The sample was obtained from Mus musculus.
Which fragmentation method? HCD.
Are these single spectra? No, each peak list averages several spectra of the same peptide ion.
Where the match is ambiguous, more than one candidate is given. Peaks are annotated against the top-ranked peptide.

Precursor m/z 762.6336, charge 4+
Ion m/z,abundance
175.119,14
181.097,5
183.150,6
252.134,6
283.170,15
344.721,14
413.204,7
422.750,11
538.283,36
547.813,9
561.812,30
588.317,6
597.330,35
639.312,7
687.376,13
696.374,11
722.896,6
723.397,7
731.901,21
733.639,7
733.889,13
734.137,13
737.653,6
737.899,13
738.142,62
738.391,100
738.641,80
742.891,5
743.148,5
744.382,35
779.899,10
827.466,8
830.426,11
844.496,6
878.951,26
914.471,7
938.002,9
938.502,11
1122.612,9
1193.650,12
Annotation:
- y1, 175.119
- y4(2+), 283.170
- b3(2+), 344.721
- b7, 1122.612
- b7(2+), 561.812
- b8, 1193.650
- b8(2+), 597.330
- b10(2+), 696.374
- b11(2+), 731.901
- b15(2+), 938.002
- y7-H3PO4, 844.496
- y7-H3PO4(2+), 422.750
- y9-H3PO4(2+), 538.283
- y11-H3PO4(2+), 639.312
- y13-H3PO4(2+), 744.382
- y14-H3PO4(2+), 779.899
- y15-H3PO4(2+), 830.426
- y16-H3PO4(2+), 878.951
- y17-H3PO4(2+), 914.471
- b10-H2O(2+), 687.376
- b11-H2O(2+), 722.896
- precursor-H3PO4(4+), 738.142
- internal PLSD, 413.204
- b11-H2O(2+) iso1, 723.397
- precursor-H3PO4(4+) iso1, 738.391
- precursor-H3PO4(4+) iso2, 738.641
- b15(2+) iso1, 938.502
Rank 1: (itraq4)-K(itraq4)RDFASEAPTAPLSDAC(cam)PLS(ph)PHRR [0.90]
PTMs: an iTRAQ 4-plex tag on the N-terminus, an iTRAQ 4-plex tag on K1, carbamidomethylation on C17 and phosphorylation on S20
Formula: C122[13C]6H208N39[15N]2O41PS
Protein match: Myosin phosphatase Rho-interacting protein (Mprip, P97434)
Position in protein: 345-368
Organism: Mus musculus
Order not fixed by the main ion series: K1-D3, F4-E7, P9-T10, P12-D15, A16-S20, P21-R23